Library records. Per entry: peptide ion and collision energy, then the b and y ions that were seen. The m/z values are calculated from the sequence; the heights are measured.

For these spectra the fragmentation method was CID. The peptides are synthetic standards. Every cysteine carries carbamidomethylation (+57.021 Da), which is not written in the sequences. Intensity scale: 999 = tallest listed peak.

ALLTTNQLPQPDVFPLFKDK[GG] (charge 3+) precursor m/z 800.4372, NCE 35
252.642 20 y3²⁺, 261.156 40 y1, 298.213 50 b3, 326.177 20 y4²⁺, 376.183 10 y2
399.260 50 b4, 431.245 140 y6²⁺, 500.308 40 b5, 504.278 150 y3, 554.313 40 y8²⁺
611.827 40 y9²⁺, 614.351 50 b6, 651.346 120 y4, 660.353 430 y10²⁺, 724.383 80 y11²⁺
742.409 100 b7, 764.430 80 y5, 772.909 999 y12²⁺, 829.451 290 y13²⁺, 855.493 160 b8
861.483 410 y6, 893.480 90 y14²⁺, 950.502 260 y15²⁺, 952.546 60 b9, 1001.026 190 y16²⁺
1008.551 160 y7, 1012.564 40 b18²⁺, 1051.549 549 y17²⁺, 1070.078 110 b19²⁺, 1080.605 280 b10
1107.620 30 y8, 1108.092 310 y18²⁺, 1177.658 30 b11, 1292.684 20 b12, 1319.699 110 y10
1391.753 20 b13, 1538.821 20 b14, 1544.811 20 y12

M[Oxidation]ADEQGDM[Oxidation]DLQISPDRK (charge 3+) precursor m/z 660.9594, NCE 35
219.080 87 b2, 258.150 29 y4²⁺, 301.666 72 y5²⁺, 303.214 116 y2, 334.107 58 b3
358.208 29 y6²⁺, 422.238 29 y7²⁺, 463.149 72 b4, 478.780 145 y8²⁺, 515.294 116 y4
536.293 43 y9²⁺, 591.208 101 b5, 602.326 203 y5, 609.811 159 y10²⁺, 648.229 29 b6
695.835 594 y12²⁺, 715.410 87 y6, 759.865 261 y13²⁺, 763.256 29 b7, 824.386 376 y14²⁺
843.468 58 y7, 881.899 999 y15²⁺, 917.418 217 y16²⁺, 956.552 29 y8, 1025.319 87 b9
1138.403 14 b10, 1266.461 29 b11, 1379.545 14 b12

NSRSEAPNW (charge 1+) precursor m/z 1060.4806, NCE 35
319.140 26 y2, 358.183 169 b3, 416.193 467 y3, 445.215 117 b4, 487.230 130 y4
574.258 999 b5, 645.295 350 b6, 703.305 26 y6, 742.348 65 b7, 856.391 636 b8
859.406 208 y7, 946.438 143 y8